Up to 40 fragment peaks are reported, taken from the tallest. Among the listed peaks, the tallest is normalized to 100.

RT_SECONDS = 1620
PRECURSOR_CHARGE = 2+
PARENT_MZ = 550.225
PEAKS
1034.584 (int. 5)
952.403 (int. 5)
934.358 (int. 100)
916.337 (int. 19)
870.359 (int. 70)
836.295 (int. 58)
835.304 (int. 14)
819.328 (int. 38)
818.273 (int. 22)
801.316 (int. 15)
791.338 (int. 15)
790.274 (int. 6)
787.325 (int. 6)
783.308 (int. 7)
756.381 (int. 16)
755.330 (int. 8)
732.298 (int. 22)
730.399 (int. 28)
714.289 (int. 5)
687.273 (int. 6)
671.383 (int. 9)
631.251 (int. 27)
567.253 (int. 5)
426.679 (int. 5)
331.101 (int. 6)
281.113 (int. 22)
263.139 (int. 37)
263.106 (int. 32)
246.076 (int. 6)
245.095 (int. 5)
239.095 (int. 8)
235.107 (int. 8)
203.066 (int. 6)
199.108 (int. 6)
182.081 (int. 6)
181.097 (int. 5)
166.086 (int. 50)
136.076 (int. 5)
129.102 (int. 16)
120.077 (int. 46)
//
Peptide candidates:
#1 M[Oxidation]PRDDTSDF (confidence 99%)
PTMs: oxidation on M1 | Chemical formula: C44H66N12O19S | Explained intensity: 56% | Backbone bonds with an ion: 6 of 8 | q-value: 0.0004 | Protein: Centrosome and spindle pole-associated protein 1 (CSPP1, Q1MSJ5) | Protein positions: 1082-1090 | Species: Homo sapiens
Peak annotations: 166.086 [y1+]; 181.097 [b2-CH4SO+]; 203.066 [SD internal]; 245.095 [b2+]; 263.106 [y2-H2O+]; 281.113 [y2+]; 567.253 [b5-CH4SO+]; 631.251 [b5+]; 714.289 [b6-H2O+]; 732.298 [b6+]; 755.330 [b7-CH4SO+]; 791.338 [a7+]; 801.316 [b7-H2O+]; 819.328 [b7+]; 870.359 [b8-CH4SO+]; 934.358 [b8+]; 952.403 [y8+]

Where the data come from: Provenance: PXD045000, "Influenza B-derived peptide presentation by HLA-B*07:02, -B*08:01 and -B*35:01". Sampled organism(s): Homo sapiens. Sample details: strain: C1R.B*35:01; material: B-lymphoblastoid cells; genotype: transfected with HLA-B*35:01; treatment: uninfected; extract: HLA class I peptides immunopurified with W6/32 antibody; fraction: pool 2. No digest: the peptides were measured without adding a protease. The instrument in this experiment was Q Exactive.